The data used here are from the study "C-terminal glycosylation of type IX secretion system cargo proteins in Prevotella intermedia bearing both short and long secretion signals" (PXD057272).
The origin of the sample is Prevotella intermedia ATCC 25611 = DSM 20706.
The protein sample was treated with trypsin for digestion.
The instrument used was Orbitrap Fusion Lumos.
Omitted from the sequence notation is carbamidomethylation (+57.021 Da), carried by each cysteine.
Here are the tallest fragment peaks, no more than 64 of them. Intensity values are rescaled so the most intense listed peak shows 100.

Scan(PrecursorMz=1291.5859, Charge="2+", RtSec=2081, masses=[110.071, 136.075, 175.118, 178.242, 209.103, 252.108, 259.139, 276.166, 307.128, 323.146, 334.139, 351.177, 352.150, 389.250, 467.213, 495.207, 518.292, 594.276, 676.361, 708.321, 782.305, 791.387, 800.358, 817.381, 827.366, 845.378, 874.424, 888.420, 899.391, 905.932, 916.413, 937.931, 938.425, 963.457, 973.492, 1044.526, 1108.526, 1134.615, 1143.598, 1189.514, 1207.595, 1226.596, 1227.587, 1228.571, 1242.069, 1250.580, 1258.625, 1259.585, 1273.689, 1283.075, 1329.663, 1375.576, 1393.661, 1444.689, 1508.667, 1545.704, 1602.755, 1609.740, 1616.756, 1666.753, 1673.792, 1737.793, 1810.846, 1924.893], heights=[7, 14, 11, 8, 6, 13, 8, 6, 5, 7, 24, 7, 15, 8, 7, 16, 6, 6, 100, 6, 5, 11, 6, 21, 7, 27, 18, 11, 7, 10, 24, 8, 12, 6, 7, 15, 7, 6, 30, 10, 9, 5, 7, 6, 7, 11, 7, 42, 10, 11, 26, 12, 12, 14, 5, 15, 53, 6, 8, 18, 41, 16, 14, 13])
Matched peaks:
175.118 → y1
276.166 → y2
389.250 → y3
518.292 → y4
676.361 → y6
791.387 → y7
938.425 → y8
1108.526 → y10
1207.595 → y11
1393.661 → y13
1609.740 → y15
1666.753 → y16
916.413 → b8
1189.514 → b11
1375.576 → b13
259.139 → y2-NH3
874.424 → y8-CH4SO
973.492 → y9-CH4SO
1044.526 → y10-CH4SO
1143.598 → y11-CH4SO
1258.625 → y12-CH4SO
1329.663 → y13-CH4SO
1444.689 → y14-CH4SO
1602.755 → y16-CH4SO
899.391 → b8-NH3
888.420 → a8
1259.585 → p-CH4SO 2+
1283.075 → p-NH3 2+
351.177 → internal VNH
110.071 → Imm-H
136.075 → Imm-Y
Likeliest peptide: ASYE(me)VNHTGTDADVAVM(ox)DGTELTR
Confidence in the match: favoured